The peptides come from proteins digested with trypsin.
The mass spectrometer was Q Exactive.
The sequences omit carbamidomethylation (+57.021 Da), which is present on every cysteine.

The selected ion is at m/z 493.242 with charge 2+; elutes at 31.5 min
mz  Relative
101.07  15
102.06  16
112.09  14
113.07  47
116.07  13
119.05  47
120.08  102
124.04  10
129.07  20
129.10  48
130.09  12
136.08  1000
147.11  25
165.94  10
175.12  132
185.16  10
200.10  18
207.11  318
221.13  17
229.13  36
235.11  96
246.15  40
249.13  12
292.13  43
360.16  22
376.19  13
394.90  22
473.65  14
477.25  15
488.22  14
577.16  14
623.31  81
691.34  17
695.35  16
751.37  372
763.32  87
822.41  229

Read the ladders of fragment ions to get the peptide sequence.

Neutral precursor mass: 984.469 Da, from m/z 493.242 at charge 2+.

Starting from water plus a proton (19.018), the y series reads from the C-terminus:
y1 175.12: +156.10 = R
y2 246.15: +71.03 = A
y 623.31: +377.16 = a gap of unknown composition
y 751.37: +128.06 = maybe Q, or A + G; order not shown
y 822.41: +71.04 = A
Gap from the last y ion to MH+: 163.07 = Y

With a proton (1.007) as the starting point, the b ladder from the N-terminus reads:
b2 235.11: +234.10 = maybe A + Y, or F + S, or H + P; order not shown
b3 292.13: +57.02 = G

b 292.13 plus y 623.31 differs from the neutral mass plus two protons by 71.04 = A

Sequence with mass gaps: YAGA<gap 377.16>AR.

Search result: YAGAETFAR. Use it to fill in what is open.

- ETF: calculated 377.159, observed 377.16
Calculated mass 984.466 Da; observed 984.469 Da.

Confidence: 99%
Fragment assignments: 175.12 is y1, 246.15 is y2, 623.31 is y5, 751.37 is y7, 376.19 is y7^2+, 822.41 is y8, 235.11 is b2, 292.13 is b3, 229.13 is y2-NH3, 477.25 is y4-NH3, 207.11 is a2, 101.07 is int AG-CO, 129.07 is int AG, 200.10 is int AGA, 221.13 is int TF-CO, 249.13 is int TF, 102.06 is immonium E, 112.09 is immonium R-NH3, 120.08 is immonium F, 136.08 is immonium Y